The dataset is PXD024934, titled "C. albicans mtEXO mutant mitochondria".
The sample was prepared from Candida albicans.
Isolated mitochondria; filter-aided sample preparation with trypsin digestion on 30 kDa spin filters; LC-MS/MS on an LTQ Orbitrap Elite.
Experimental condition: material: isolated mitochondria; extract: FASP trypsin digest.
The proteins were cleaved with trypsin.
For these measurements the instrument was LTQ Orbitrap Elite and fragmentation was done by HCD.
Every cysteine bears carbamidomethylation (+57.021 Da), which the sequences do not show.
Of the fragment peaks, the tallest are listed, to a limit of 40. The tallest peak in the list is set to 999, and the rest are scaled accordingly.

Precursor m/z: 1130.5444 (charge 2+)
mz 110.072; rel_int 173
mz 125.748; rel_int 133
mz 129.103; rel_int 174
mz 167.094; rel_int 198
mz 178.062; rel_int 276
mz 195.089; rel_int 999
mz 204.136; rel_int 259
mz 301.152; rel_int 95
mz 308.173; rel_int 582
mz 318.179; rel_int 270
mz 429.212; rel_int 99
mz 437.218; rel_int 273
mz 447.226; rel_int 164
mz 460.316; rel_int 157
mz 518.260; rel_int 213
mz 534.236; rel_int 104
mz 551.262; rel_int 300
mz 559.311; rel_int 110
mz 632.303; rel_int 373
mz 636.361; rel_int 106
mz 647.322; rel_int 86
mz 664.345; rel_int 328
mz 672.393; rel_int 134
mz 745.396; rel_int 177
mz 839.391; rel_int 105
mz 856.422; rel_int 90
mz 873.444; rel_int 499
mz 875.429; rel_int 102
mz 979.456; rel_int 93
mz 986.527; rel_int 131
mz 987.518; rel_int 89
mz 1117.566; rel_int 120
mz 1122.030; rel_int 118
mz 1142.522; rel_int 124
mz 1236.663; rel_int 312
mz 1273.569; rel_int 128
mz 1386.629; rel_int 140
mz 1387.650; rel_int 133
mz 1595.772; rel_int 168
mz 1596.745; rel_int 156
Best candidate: GHLENISNNYMIGAINAENGK with an M+1 precursor 70%
Precursor neutral mass: 2259.074 Da (M+1 peak)
What each peak is:
mz 110.072; rel_int 173; assignment H immonium
mz 125.748; rel_int 133; assignment ?
mz 129.103; rel_int 174; assignment y(1)-18
mz 167.094; rel_int 198; assignment a(2)
mz 178.062; rel_int 276; assignment ?
mz 195.089; rel_int 999; assignment b(2)
mz 204.136; rel_int 259; assignment y(2)
mz 301.152; rel_int 95; assignment y(3)-17
mz 308.173; rel_int 582; assignment b(3)
mz 318.179; rel_int 270; assignment y(3)
mz 429.212; rel_int 99; assignment y(4)-18
mz 437.218; rel_int 273; assignment b(4)
mz 447.226; rel_int 164; assignment y(4)
mz 460.316; rel_int 157; assignment ?
mz 518.260; rel_int 213; assignment y(5)
mz 534.236; rel_int 104; assignment b(5)-17
mz 551.262; rel_int 300; assignment b(5)
mz 559.311; rel_int 110; assignment ?
mz 632.303; rel_int 373; assignment y(6)
mz 636.361; rel_int 106; assignment ?
mz 647.322; rel_int 86; assignment b(6)-17
mz 664.345; rel_int 328; assignment b(6)
mz 672.393; rel_int 134; assignment ?
mz 745.396; rel_int 177; assignment y(7)
mz 839.391; rel_int 105; assignment ?
mz 856.422; rel_int 90; assignment y(9)-17
mz 873.444; rel_int 499; assignment y(9)
mz 875.429; rel_int 102; assignment ?
mz 979.456; rel_int 93; assignment b(9)
mz 986.527; rel_int 131; assignment y(10)
mz 987.518; rel_int 89; assignment ?
mz 1117.566; rel_int 120; assignment y(11)
mz 1122.030; rel_int 118; assignment ?
mz 1142.522; rel_int 124; assignment b(10)
mz 1236.663; rel_int 312; assignment ?
mz 1273.569; rel_int 128; assignment b(11)
mz 1386.629; rel_int 140; assignment ?
mz 1387.650; rel_int 133; assignment ?
mz 1595.772; rel_int 168; assignment y(15)
mz 1596.745; rel_int 156; assignment ?